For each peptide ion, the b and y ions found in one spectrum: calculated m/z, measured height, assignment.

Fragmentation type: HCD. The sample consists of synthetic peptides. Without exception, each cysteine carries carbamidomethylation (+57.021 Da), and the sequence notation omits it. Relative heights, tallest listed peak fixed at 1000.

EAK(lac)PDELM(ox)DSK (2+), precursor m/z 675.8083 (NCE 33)
147.1128   65 (y1)
201.0870   35 (b2)
234.1448   105 (y2)
349.1718   36 (y3)
401.2031   405 (b3)
475.7104   141 (y8^2)
496.2072   91 (y4)
575.7684   94 (y9^2)
609.2913   65 (y5)
738.3339   90 (y6)
853.3608   88 (y7)
950.4135   1000 (y8)
1150.5297   30 (y9)

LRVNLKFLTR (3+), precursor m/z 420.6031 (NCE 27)
175.1190   50 (y1)
242.1555   20 (b4^2)
268.6632   50 (y4^2)
270.1924   30 (b2)
276.1666   90 (y2)
332.7107   60 (y5^2)
362.7451   20 (b6^2)
369.2609   10 (b3)
389.2507   330 (y3)
436.2793   80 (b7^2)
483.3038   240 (b4)
495.8084   10 (y8^2)
536.3191   1000 (y4)
596.3879   450 (b5)
664.4141   110 (y5)
724.4828   130 (b6)

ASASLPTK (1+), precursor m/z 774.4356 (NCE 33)
147.1128   110 (y1)
159.0764   30 (b2)
230.1135   10 (b3)
248.1605   110 (y2)
317.1456   120 (b4)
345.2133   1000 (y3)
430.2296   30 (b5)
458.2973   80 (y4)
545.3293   40 (y5)
616.3665   30 (y6)

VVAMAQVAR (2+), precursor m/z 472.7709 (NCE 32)
175.1190   60 (y1)
199.1441   280 (b2)
246.1561   20 (y2)
270.1812   100 (b3)
338.1840   10 (y6^2)
345.2245   30 (y3)
473.2831   100 (y4)
544.3202   240 (y5)
675.3607   220 (y6)
746.3978   1000 (y7)
845.4662   80 (y8)

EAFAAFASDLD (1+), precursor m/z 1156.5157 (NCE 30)
201.0870   250 (b2)
348.1554   630 (b3)
419.1925   650 (b4)
490.2296   1000 (b5)
637.2980   490 (b6)
708.3351   280 (b7)

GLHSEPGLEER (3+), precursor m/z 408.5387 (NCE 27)
175.1190   150 (y1)
273.6477   70 (y4^2)
304.1616   370 (y2)
308.1717   110 (b3)
311.1532   70 (b6^2)
339.6639   90 (b7^2)
350.6848   190 (y6^2)
395.2037   70 (b4)
396.2060   60 (b8^2)
433.2041   1000 (y3)
524.2463   290 (b5)
525.2485   60 (b10^2)
546.2882   290 (y4)
603.3097   370 (y5)
678.3206   410 (b7)
700.3624   50 (y6)
791.4046   30 (b8)

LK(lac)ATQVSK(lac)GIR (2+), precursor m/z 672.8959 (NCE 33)
175.1190   194 (y1)
288.2030   9 (y2)
314.2074   322 (b2)
345.2245   47 (y3)
357.2133   47 (b6^2)
385.2445   133 (b3)
486.2922   10 (b4)
545.3406   30 (y4)
614.3508   7 (b5)
616.3539   26 (y10^2)
632.3726   217 (y5)
713.4192   9 (b6)
731.4410   183 (y6)
800.4512   4 (b7)
859.4996   150 (y7)
960.5472   430 (y8)
1031.5844   1000 (y9)
1231.7004   36 (y10)

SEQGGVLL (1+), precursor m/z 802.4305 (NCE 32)
217.0819   734 (b2)
245.1860   436 (y2)
345.1405   766 (b3)
402.1619   213 (b4)
459.1834   851 (b5)
558.2518   1000 (b6)
671.3359   223 (b7)

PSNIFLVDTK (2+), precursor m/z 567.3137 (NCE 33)
147.1128   288 (y1)
185.0921   417 (b2)
248.1605   958 (y2)
299.1350   831 (b3)
363.1874   491 (y3)
412.2191   320 (b4)
462.2558   363 (y4)
559.2875   161 (b5)
575.3399   381 (y5)
672.3715   137 (b6)
722.4083   1000 (y6)
771.4399   24 (b7)
835.4924   295 (y7)
886.4669   50 (b8)
949.5353   491 (y8)
1036.5674   827 (y9)

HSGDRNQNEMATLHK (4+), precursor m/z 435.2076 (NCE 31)
147.1128   50 (y1)
225.0982   100 (b2)
249.6554   40 (y4^2)
277.1275   20 (b5^2)
284.1717   270 (y2)
285.1739   60 (y5^2)
334.1490   80 (b6^2)
346.8164   30 (b9^3)
350.6942   10 (y6^2)
397.1466   20 (b4)
397.2558   100 (y3)
398.1783   280 (b7^2)
455.1997   690 (b8^2)
498.3035   250 (y4)
519.7210   1000 (b9^2)
569.3406   400 (y5)
585.2413   120 (b10^2)
620.7598   50 (b11^2)
671.2836   10 (b12^2)
700.3810   80 (y6)

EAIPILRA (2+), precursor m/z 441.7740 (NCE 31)
201.0870   230 (b2)
246.1561   10 (y2)
285.1921   330 (y5^2)
314.1711   10 (b3)
359.2401   120 (y3)
472.3242   120 (y4)
569.3770   1000 (y5)
682.4610   50 (y6)
753.4981   10 (y7)

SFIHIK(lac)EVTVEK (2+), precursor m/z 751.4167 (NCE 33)
147.1128   780 (y1)
235.1077   586 (b2)
276.1554   464 (y2)
348.1918   66 (b3)
375.2238   302 (y3)
464.2504   132 (b7^2)
476.2715   426 (y4)
485.2507   951 (b4)
564.3084   165 (b9^2)
575.3399   179 (y5)
577.8244   1000 (y9^2)
598.3348   631 (b5)
634.3665   694 (y10^2)
704.3825   245 (y6)
798.4509   438 (b6)
904.4986   917 (y7)
927.4935   679 (b7)
1017.5826   801 (y8)
1026.5619   513 (b8)
1127.6095   338 (b9)
1154.6416   662 (y9)
1226.6780   134 (b10)
1267.7256   75 (y10)
1355.7206   76 (b11)

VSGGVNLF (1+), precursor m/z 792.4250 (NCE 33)
166.0863   100 (y1)
187.1077   100 (b2)
279.1703   100 (y2)
301.1506   1000 (b4)
393.2133   70 (y3)
400.2191   320 (b5)
514.2620   410 (b6)
627.3461   320 (b7)